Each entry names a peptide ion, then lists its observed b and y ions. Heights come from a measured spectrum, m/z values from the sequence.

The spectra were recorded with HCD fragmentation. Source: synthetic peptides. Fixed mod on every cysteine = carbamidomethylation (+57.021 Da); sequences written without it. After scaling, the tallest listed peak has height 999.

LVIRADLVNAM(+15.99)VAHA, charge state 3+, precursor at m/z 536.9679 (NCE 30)
213.160 (130) (b2), 227.114 (240) (y2), 272.631 (20) (y5++), 298.151 (140) (y3),
308.150 (40) (y6++), 334.708 (60) (b6++), 365.171 (50) (y7++), 391.250 (40) (b7++),
397.219 (140) (y4), 482.345 (20) (b4), 497.806 (30) (b9++), 544.255 (190) (y5),
615.292 (200) (y6), 668.409 (500) (b6), 698.872 (200) (y13++), 729.335 (500) (y7),
748.406 (40) (y14++), 760.424 (40) (b14++), 781.493 (999) (b7), 828.403 (30) (y8),
880.561 (320) (b8), 994.604 (60) (b9)

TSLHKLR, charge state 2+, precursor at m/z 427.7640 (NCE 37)
175.119 (629) (y1), 189.087 (230) (b2), 277.182 (999) (y4++), 284.166 (20) (b5++),
288.203 (290) (y2), 333.724 (150) (y5++), 377.240 (140) (y6++), 416.298 (729) (y3),
439.230 (20) (b4), 553.357 (849) (y4), 666.441 (300) (y5), 753.473 (130) (y6)

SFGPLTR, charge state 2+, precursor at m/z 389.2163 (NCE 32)
175.119 (144) (y1), 235.108 (93) (b2), 243.655 (134) (y4++), 272.166 (21) (y5++),
276.167 (62) (y2), 292.129 (10) (b3), 389.251 (247) (y3), 486.303 (185) (y4),
543.325 (999) (y5), 690.393 (31) (y6)

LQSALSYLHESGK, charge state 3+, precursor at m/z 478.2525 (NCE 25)
147.113 (10) (y1), 204.134 (20) (y2), 242.150 (290) (b2), 279.138 (20) (y5++),
291.166 (50) (y3), 329.182 (30) (b3), 335.680 (20) (y6++), 417.211 (30) (y7++),
420.209 (50) (y4), 460.727 (130) (y8++), 517.269 (220) (y9++), 552.788 (110) (y10++),
557.268 (130) (y5), 596.304 (999) (y11++), 660.333 (100) (y12++), 670.352 (100) (y6),
833.415 (100) (y7), 920.447 (220) (y8), 1033.531 (60) (y9)

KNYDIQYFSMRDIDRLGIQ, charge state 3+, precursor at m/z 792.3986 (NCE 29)
136.074 (120) (imm. Y), 147.076 (210) (y1), 243.145 (80) (b2), 260.160 (50) (y2),
406.208 (50) (b3), 521.235 (90) (b4), 543.307 (20) (y9++), 586.367 (180) (y5),
608.827 (20) (y10++), 634.320 (60) (b5), 652.343 (50) (y11++), 701.394 (20) (y6),
725.877 (80) (y12++), 762.378 (10) (b6), 807.409 (180) (y13++), 814.478 (70) (y7),
871.438 (320) (y14++), 895.414 (60) (b14++), 925.441 (20) (b7), 927.980 (440) (y15++),
929.505 (30) (y8), 973.465 (20) (b15++), 985.494 (370) (y16++), 1058.518 (40) (b17++),
1067.025 (679) (y17++), 1072.510 (40) (b8), 1115.060 (40) (b18++), 1124.047 (999) (y18++)

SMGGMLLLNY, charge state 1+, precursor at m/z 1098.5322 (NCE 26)
296.124 (180) (y2), 333.123 (30) (b4), 409.208 (70) (y3), 464.163 (180) (b5),
522.292 (160) (y4), 577.247 (599) (b6), 635.376 (120) (y5), 690.331 (999) (b7),
766.417 (30) (y6), 803.415 (579) (b8), 823.438 (20) (y7), 880.460 (80) (y8),
917.458 (230) (b9)